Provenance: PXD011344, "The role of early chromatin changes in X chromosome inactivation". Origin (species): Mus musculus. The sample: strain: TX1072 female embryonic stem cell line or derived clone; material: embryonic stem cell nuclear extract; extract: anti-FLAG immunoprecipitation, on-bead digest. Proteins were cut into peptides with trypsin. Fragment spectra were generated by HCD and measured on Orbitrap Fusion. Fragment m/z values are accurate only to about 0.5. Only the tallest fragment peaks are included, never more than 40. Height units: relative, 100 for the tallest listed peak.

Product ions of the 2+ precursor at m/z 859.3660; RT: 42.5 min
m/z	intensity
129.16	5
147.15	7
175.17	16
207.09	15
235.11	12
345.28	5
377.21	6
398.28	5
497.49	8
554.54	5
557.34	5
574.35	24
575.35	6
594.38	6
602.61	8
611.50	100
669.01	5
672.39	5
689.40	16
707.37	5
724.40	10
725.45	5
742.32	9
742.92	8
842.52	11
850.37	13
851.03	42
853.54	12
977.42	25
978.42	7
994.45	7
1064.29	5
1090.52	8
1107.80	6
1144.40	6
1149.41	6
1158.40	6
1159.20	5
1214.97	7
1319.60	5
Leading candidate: SFFDNISCDDNRER
Confidence: near certain, 98%
Calculated mass: 1716.7162 Da; Explained intensity: 69%; Bond coverage: 8 of 13; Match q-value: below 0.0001; Protein match: Protein LSM14 homolog A (Lsm14a, Q8K2F8); Species: Mus musculus; Precursor neutral mass: 1716.717 Da; Order taken from the database: S1-F2, S7-D9, N11-E13
Peak assignments:
y1: 175.17
y4: 574.35
y5: 689.40
y8: 994.45
y9(2+): 554.54
y10(2+): 611.50
y11(2+): 669.01
y12(2+): 742.32
b2: 235.11
b6: 724.40
b10: 1144.40
y4-NH3: 557.34
y5-NH3: 672.39
y8-NH3: 977.42
y9-NH3: 1090.52
y10-H2O(2+): 602.61
y11-NH3: 1319.60
b5-NH3: 594.38
b6-NH3: 707.37
a2: 207.09
parent-H2O(2+): 850.37
y4 M+1: 575.35
b6 M+1: 725.45
y8-NH3 M+1: 978.42